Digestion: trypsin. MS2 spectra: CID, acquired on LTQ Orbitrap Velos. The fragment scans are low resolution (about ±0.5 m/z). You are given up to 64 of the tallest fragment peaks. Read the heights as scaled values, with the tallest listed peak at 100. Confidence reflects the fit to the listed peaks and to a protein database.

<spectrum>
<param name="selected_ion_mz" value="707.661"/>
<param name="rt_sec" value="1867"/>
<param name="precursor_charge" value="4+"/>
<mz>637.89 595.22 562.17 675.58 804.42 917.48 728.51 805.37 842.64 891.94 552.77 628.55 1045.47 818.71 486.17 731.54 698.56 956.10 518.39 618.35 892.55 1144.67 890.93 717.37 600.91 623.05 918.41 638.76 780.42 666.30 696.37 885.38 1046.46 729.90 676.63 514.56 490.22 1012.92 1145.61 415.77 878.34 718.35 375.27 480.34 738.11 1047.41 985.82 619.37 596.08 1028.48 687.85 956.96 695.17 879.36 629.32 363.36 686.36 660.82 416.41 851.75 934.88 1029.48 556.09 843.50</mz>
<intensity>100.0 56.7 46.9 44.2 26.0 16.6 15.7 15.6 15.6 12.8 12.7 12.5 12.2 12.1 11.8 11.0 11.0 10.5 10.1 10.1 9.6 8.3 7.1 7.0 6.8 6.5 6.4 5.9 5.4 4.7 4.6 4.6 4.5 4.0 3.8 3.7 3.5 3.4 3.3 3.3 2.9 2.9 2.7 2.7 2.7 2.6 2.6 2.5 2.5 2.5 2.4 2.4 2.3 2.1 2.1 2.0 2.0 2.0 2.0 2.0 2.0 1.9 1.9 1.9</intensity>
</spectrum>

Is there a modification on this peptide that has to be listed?
Yes; a TMT 6/10/11-plex tag on the N-terminus, a TMT 6/10/11-plex tag on K1 and a TMT 6/10/11-plex tag on K4.

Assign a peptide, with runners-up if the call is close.
[+229.1629]-K[+229.1629]GNK[+229.1629]EPNPMVQLSVQDVTR
Confidence in the match: firm, 99%

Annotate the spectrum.
637.89: b11^3
595.22: b10^3
562.17: b9^3
675.58: b12^3
804.42: y7
917.48: y8
728.51: b7^2
805.37: y7 iso1
842.64: b9^2
891.94: b10^2
1045.47: y9
818.71: b16^3
956.10: b11^2
618.35: y5
1144.67: y10
717.37: y6
623.05: b5^2
918.41: y8 iso1
1046.46: y9 iso1
490.22: y4
1145.61: y10 iso1
718.35: y6 iso1
375.27: y3
619.37: y5 iso1
1028.48: y9-NH3
1029.48: y9-NH3 iso1

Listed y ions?
y3, y4, y5, y6, y7, y8, y9 and y10.